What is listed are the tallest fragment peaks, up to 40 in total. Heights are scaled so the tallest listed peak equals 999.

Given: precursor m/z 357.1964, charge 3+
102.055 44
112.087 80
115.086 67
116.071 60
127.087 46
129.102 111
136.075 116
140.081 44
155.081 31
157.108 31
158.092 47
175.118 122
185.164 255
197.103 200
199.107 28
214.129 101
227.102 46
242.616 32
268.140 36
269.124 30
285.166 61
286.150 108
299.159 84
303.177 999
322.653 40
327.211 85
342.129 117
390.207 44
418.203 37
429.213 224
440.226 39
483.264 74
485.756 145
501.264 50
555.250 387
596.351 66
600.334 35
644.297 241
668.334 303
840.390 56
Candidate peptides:
1. VIGRPEDQR - 99%
Molecular formula: C44H76N16O15 | Theoretical neutral mass: 1068.5676 Da | Intensity explained: 62% | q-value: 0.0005 | Neutral mass: 1068.567 Da | Peptide ends: one end was not made by the enzyme
Interpreted peaks: [(303.177, "y2"), (185.164, "a2"), (644.297, "y5"), (429.213, "y7^2+"), (485.756, "y8^2+"), (175.118, "y1"), (342.129, "internal PED"), (286.150, "y2-17"), (214.129, "internal GR"), (327.211, "internal IGR"), (112.087, "imm. R-17"), (285.166, "y2-18"), (840.390, "y7-17"), (158.092, "y1-17"), (227.102, "internal PE"), (102.055, "imm. E"), (322.653, "y5^2+"), (440.226, "internal GRPE"), (418.203, "y3"), (157.108, "y1-18"), (199.107, "internal PE-28")]

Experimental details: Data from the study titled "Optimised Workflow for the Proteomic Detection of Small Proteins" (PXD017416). The sample derives from Bacillus subtilis subsp. subtilis str. 168. Recorded for this sample: strain: 168 trp+; material: cells (intracellular proteins); extract: Lys-C digest; method: Q Exactive, HCD. For these spectra the fragmentation method was HCD.